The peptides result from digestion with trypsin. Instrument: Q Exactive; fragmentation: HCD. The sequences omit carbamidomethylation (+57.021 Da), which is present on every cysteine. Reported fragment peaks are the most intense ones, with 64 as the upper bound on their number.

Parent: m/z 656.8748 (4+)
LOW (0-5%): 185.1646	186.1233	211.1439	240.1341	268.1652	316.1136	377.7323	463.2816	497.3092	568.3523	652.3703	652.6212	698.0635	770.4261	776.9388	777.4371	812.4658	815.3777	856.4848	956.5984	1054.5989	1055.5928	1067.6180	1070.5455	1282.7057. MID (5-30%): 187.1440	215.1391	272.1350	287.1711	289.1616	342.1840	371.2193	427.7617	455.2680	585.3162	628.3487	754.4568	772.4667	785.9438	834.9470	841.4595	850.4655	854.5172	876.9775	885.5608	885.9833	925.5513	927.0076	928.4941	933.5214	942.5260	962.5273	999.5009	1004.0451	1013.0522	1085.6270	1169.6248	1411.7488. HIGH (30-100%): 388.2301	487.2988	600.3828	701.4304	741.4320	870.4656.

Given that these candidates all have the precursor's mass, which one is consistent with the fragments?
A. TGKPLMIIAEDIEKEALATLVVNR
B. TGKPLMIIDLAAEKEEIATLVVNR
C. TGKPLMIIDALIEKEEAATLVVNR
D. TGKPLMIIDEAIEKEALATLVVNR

Select A (TGKPLMIIAEDIEKEALATLVVNR). Matched b and y ions per candidate: 31 for A, 20 for B, 18 for C and 28 for D.

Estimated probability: 99%
Peaks accounted for:
* 289.1616 = y2
* 388.2301 = y3
* 487.2988 = y4
* 600.3828 = y5
* 701.4304 = y6
* 772.4667 = y7
* 1085.6270 = y10
* 785.9438 = y14++
* 850.4655 = y15++
* 885.9833 = y16++
* 942.5260 = y17++
* 287.1711 = b3
* 497.3092 = b5
* 628.3487 = b6
* 741.4320 = b7
* 371.2193 = b7++
* 854.5172 = b8
* 427.7617 = b8++
* 925.5513 = b9
* 463.2816 = b9++
* 1054.5989 = b10
* 1169.6248 = b11
* 585.3162 = b11++
* 1282.7057 = b12
* 1411.7488 = b13
* 770.4261 = b14++
* 834.9470 = b15++
* 870.4656 = b16++
* 927.0076 = b17++
* 962.5273 = b18++
* 1013.0522 = b19++
* 272.1350 = y2-NH3
* 754.4568 = y7-H2O
* 377.7323 = y7-H2O++
* 1067.6180 = y10-H2O
* 776.9388 = y14-H2O++
* 777.4371 = y14-NH3++
* 841.4595 = y15-H2O++
* 876.9775 = y16-H2O++
* 933.5214 = y17-H2O++
* 1004.0451 = b19-H2O++
* 652.3703 = prec-H2O++++
* 652.6212 = prec-NH3++++
* 186.1233 = internal GK
* 187.1440 = internal TL-CO
* 211.1439 = internal PL
* 215.1391 = internal TL
* 316.1136 = internal AED
* 342.1840 = internal PLM
* 455.2680 = internal PLMI
* 568.3523 = internal PLMII